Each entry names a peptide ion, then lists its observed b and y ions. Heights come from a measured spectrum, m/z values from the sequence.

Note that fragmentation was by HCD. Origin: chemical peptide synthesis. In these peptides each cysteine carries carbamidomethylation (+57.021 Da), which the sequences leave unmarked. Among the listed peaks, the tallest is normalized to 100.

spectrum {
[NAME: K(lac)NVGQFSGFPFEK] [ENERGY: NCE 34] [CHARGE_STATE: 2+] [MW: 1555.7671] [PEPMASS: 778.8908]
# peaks
147.113 / 100 y1
276.155 / 4 y2
315.166 / 27 b2
414.235 / 12 b3
423.224 / 5 y3
520.277 / 47 y4
667.345 / 5 y5
724.366 / 4 y6
811.398 / 9 y7
958.467 / 8 y8
1086.526 / 14 y9
1143.547 / 14 y10
1242.615 / 4 y11
}

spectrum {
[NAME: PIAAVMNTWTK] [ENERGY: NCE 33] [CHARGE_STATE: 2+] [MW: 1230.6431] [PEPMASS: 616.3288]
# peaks
147.113 / 36 y1
211.144 / 50 b2
248.160 / 7 y2
282.181 / 31 b3
353.218 / 22 b4
434.240 / 17 y3
452.287 / 6 b5
535.287 / 9 y4
649.330 / 11 y5
780.371 / 27 y6
879.439 / 20 y7
950.476 / 29 y8
1021.514 / 100 y9
1134.598 / 14 y10
}

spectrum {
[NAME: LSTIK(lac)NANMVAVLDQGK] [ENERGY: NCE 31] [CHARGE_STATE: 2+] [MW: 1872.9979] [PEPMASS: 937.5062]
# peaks
147.113 / 100 y1
201.123 / 95 b2
204.134 / 72 y2
302.171 / 70 b3
332.193 / 58 y3
447.220 / 61 y4
560.304 / 50 y5
615.371 / 9 b5
659.372 / 77 y6
714.400 / 5 b13 2+
730.409 / 100 y7
829.478 / 31 y8
837.448 / 2 y15 2+
864.453 / 33 b16 2+
914.494 / 17 b8
960.518 / 26 y9
1074.561 / 50 y10
1145.598 / 53 y11
1215.640 / 2 b11
1259.641 / 79 y12
1459.757 / 36 y13
1572.841 / 3 y14
}

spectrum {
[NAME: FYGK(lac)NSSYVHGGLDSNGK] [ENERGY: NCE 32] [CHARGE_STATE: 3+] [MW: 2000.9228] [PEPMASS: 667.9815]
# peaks
147.113 / 19 y1
204.134 / 27 y2
311.139 / 43 b2
318.177 / 7 y3
368.160 / 9 b3
405.209 / 34 y4
442.715 / 26 y9 2+
492.249 / 2 y10 2+
510.227 / 2 b8 2+
520.236 / 11 y5
568.277 / 6 b4
573.781 / 4 y11 2+
617.297 / 13 y12 2+
633.320 / 6 y6
660.813 / 26 y13 2+
685.312 / 1 b12 2+
690.342 / 9 y7
717.834 / 46 y14 2+
747.363 / 65 y8
769.352 / 2 b6
817.892 / 16 y15 2+
842.884 / 1 b15 2+
846.403 / 100 y16 2+
856.384 / 1 b7
884.422 / 57 y9
927.934 / 8 y17 2+
928.416 / 19 b17 2+
983.490 / 17 y10
1019.447 / 1 b8
1146.554 / 13 y11
1233.586 / 7 y12
1320.618 / 12 y13
1434.661 / 6 y14
}

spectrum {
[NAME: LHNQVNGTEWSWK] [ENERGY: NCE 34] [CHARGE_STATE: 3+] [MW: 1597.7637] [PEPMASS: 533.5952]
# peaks
147.113 / 32 y1
247.130 / 8 b4 2+
251.150 / 85 b2
333.192 / 46 y2
365.193 / 36 b3
382.196 / 3 b7 2+
420.224 / 60 y3
493.252 / 100 b4
592.320 / 30 b5
606.303 / 66 y4
706.363 / 5 b6
735.346 / 42 y5
763.385 / 8 b7
836.394 / 10 y6
864.432 / 3 b8
893.415 / 33 y7
993.475 / 3 b9
1007.458 / 25 y8
}

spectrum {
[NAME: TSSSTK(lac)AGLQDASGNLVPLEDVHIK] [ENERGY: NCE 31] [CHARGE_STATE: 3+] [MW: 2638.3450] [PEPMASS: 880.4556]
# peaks
147.113 / 13 y1
189.087 / 5 b2
260.197 / 5 y2
306.179 / 1 y5 2+
396.690 / 1 b8 2+
397.256 / 12 y3
453.232 / 2 b9 2+
464.199 / 2 b5
475.769 / 26 y8 2+
496.324 / 5 y4
517.262 / 7 b10 2+
525.303 / 4 y9 2+
574.775 / 1 b11 2+
610.294 / 12 b12 2+
611.351 / 7 y5
653.810 / 2 b13 2+
664.315 / 4 b6
682.320 / 1 b14 2+
735.352 / 3 b7
740.394 / 7 y6
795.884 / 6 b16 2+
853.478 / 4 y7
905.457 / 2 b9
950.531 / 100 y8
988.526 / 1 y19 2+
1033.516 / 5 b10
1049.599 / 14 y9
1088.584 / 1 y20 2+
1162.683 / 1 y10
1190.585 / 1 b23 2+
1219.580 / 4 b12
1363.634 / 1 b14
1477.677 / 2 b15
1606.844 / 1 y15
}

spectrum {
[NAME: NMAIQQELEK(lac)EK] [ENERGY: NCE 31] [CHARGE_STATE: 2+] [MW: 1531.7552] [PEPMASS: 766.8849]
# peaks
147.113 / 20 y1
246.091 / 95 b2
276.155 / 14 y2
317.128 / 100 b3
430.212 / 18 b4
476.271 / 36 y3
552.283 / 4 y8 2+
558.270 / 3 b5
605.314 / 18 y4
686.329 / 1 b6
718.398 / 18 y5
815.372 / 1 b7
847.441 / 24 y6
975.499 / 26 y7
1103.558 / 36 y8
1216.642 / 20 y9
1257.614 / 1 b10
1287.679 / 22 y10
}

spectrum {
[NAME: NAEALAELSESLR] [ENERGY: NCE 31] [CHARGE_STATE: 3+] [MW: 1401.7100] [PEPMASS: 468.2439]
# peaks
175.119 / 44 y1
186.087 / 22 b2
288.203 / 9 y2
296.158 / 11 y5 2+
315.130 / 23 b3
375.235 / 40 y3
386.167 / 25 b4
499.251 / 10 b5
504.278 / 51 y4
570.288 / 11 b6
591.310 / 100 y5
609.322 / 2 y11 2+
699.331 / 27 b7
704.394 / 33 y6
812.415 / 1 b8
833.436 / 12 y7
904.473 / 5 y8
1088.595 / 1 y10
}

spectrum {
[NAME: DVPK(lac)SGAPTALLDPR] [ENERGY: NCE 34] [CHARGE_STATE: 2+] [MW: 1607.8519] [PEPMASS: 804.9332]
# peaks
175.119 / 13 y1
215.103 / 1 b2
272.172 / 100 y2
500.283 / 1 y4
613.367 / 1 y5
649.359 / 1 y12 2+
697.886 / 7 y13 2+
727.362 / 1 b7
747.420 / 2 y14 2+
882.504 / 19 y8
953.541 / 2 y9
1010.563 / 8 y10
1097.595 / 19 y11
1297.711 / 2 y12
1394.764 / 2 y13
}